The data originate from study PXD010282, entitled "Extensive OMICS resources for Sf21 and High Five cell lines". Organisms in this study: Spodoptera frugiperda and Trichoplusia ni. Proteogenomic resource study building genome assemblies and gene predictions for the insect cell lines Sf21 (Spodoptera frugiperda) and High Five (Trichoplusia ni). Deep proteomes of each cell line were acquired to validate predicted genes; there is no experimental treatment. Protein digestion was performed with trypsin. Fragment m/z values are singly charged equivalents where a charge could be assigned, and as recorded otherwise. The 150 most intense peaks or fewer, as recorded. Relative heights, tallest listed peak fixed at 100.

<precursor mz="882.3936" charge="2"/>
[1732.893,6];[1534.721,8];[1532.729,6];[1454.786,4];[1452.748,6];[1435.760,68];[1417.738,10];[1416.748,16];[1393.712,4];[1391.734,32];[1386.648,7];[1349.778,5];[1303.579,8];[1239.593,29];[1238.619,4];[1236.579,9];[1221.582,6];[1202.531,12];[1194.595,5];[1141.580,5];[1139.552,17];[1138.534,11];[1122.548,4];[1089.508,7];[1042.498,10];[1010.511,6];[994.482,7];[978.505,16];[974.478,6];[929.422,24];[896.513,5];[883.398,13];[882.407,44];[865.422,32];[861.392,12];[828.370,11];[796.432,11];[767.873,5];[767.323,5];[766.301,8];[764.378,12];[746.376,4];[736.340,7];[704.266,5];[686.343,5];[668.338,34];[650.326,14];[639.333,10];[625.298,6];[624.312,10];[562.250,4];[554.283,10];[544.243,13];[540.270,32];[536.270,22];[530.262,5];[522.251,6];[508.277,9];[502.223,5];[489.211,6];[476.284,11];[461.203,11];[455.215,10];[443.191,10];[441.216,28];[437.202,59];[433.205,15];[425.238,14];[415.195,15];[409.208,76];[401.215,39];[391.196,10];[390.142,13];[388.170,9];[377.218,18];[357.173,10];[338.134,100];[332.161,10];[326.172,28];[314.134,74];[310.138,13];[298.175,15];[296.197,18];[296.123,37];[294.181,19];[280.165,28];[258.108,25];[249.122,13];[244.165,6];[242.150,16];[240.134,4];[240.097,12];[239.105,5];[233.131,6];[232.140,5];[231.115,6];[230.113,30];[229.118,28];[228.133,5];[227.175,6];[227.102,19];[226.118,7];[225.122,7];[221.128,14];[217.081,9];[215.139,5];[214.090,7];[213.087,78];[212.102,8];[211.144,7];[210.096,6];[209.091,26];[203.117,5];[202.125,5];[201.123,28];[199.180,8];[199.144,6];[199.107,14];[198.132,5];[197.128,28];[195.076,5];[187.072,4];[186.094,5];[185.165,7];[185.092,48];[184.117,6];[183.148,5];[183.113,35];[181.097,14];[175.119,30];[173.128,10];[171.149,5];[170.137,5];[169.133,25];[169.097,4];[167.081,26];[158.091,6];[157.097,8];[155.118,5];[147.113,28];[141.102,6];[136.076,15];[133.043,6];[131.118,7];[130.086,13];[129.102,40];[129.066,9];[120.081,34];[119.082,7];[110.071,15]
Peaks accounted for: b2 213.087, b3 314.134, a2 185.092, y1-H2O 129.102, b3-H2O 296.123, imm(F) 120.081, y5 668.338, y7-CH4SO 865.422, y1 147.113, y3 441.216, y7 929.422, y2 294.181, y3-CH4SO 377.218, y8-CH4SO 978.505, a4 433.205, y1-NH3 130.086, internal TC(cam)Q 390.142, b5-H2O 544.243, y9 1202.531, y6-CH4SO 764.378, y4-CH4SO 476.284, y9-CH4SO 1138.534, y6 828.370, b4 461.203, y8 1042.498, b4-H2O 443.191, y10 1303.579, b2 isotope 214.090, y11-CH4SO 1386.648, imm(C(cam)) 133.043, internal TC(cam)QV 489.211, b6-H2O 704.266, a2 isotope 186.094, b2-H2O 195.076, b5 562.250
Best hit: PDTFTC(cam)ITC(cam)QVM(ox)FK (99%)
Mods: carbamidomethylation on C6, carbamidomethylation on C9 and oxidation on M12
Elemental formula: C76H118N18O24S3
Theoretical neutral mass: 1762.7729 Da
Precursor error: -0.1 ppm
Backbone bonds with an ion: 11 of 13
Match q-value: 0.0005
Residues the ladder does not order: P1-D2, Q10-V11